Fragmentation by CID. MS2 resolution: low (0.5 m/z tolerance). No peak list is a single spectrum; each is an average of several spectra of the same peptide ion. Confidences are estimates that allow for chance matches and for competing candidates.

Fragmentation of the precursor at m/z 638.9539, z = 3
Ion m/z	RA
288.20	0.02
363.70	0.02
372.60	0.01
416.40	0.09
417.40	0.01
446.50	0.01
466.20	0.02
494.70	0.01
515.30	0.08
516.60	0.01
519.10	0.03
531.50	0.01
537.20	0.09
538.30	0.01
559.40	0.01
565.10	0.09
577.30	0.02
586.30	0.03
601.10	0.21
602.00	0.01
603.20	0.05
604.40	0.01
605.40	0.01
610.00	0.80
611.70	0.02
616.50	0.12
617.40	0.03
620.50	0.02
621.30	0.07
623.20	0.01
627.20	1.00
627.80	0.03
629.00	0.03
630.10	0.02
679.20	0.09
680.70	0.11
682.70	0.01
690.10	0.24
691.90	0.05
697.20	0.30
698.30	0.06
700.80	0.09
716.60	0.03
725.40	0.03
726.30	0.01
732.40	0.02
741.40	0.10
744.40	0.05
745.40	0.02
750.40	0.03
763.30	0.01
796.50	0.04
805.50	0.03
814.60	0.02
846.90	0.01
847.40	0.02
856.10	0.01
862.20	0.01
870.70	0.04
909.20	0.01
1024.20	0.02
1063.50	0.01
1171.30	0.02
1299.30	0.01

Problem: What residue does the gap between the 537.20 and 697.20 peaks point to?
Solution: That is a gap of 160.00, so it matches cysteine (C) with carbamidomethylation (residue mass 160.03).

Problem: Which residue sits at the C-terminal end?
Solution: That is arginine (R).

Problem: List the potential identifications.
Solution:
* GFTC(+57.02)AC(+57.02)PDDFQTVQLR, probability 0.99

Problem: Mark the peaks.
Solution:
288.20  y2
416.40  y3
417.40  y3 13C
515.30  y4
519.10  b5-H2O
537.20  b5
538.30  b5 13C
586.30  b10^2+
601.10  y10-H2O^2+ or y10-NH3^2+
610.00  y10^2+
616.50  y5
617.40  y5 13C
679.20  b6-H2O
690.10  y11^2+
691.90  b12-H2O^2+
697.20  b6
698.30  b6 13C
700.80  b12^2+
725.40  y12^2+
741.40  b13-H2O^2+
744.40  y6
745.40  y6 13C
750.40  b13^2+
796.50  y13-H2O^2+
814.60  b14^2+
1024.20  b9

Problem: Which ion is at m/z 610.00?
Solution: The peak at m/z 610.00 is assigned to y10^2+, which represents the last 10 residues (PDDFQTVQLR), charge 2+.

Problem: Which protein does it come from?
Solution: Low-density lipoprotein receptor-related protein 2 (Lrp2, P98158), residues 3490 to 3505.

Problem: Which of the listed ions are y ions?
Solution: y2, y3, y4, y5, y6, y10, y11 and y12.